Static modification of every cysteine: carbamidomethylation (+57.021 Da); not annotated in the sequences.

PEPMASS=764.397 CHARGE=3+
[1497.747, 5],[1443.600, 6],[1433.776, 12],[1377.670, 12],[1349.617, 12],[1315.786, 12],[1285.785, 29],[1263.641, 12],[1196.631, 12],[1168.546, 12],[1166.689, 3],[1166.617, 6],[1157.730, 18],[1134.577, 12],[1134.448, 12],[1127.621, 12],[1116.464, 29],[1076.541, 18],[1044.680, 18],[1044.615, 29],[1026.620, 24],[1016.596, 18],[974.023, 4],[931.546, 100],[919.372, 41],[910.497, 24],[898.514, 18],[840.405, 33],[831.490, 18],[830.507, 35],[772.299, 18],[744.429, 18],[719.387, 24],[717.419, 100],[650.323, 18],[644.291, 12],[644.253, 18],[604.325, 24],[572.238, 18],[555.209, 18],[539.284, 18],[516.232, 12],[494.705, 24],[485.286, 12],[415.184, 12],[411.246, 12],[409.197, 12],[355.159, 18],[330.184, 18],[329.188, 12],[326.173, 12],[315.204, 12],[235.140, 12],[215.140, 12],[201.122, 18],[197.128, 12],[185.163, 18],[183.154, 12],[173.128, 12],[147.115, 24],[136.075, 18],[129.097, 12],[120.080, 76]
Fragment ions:
m/z 120.08: Imm-F
m/z 147.12: y1
m/z 197.13: int LT-H2O
m/z 215.14: int LT
m/z 555.21: b5-NH3
m/z 572.24: b5
m/z 604.33: y5
m/z 717.42: y6
m/z 772.30: b7
m/z 830.51: y7
m/z 919.37: b8
m/z 931.55: y8
m/z 1026.62: y9-H2O
m/z 1044.62: y9
m/z 1116.46: b10-H2O
m/z 1134.45: b10
m/z 1157.73: y10
m/z 1285.79: y11
Best candidate: QQDAEEAFSQLLTILDQTLK (prob. 0.99)
Formula: C100H163N25O36; Order not shown by the fragments: Q1-E5, E6-A7, D16-L19

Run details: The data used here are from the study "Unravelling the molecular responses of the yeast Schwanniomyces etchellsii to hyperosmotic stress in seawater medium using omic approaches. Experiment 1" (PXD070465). Recorded for this sample: organism: Schwanniomyces etchellsii; strain: CECT 11406; material: yeast cells. Protein cleavage by trypsin. Data acquired on TripleTOF 6600+.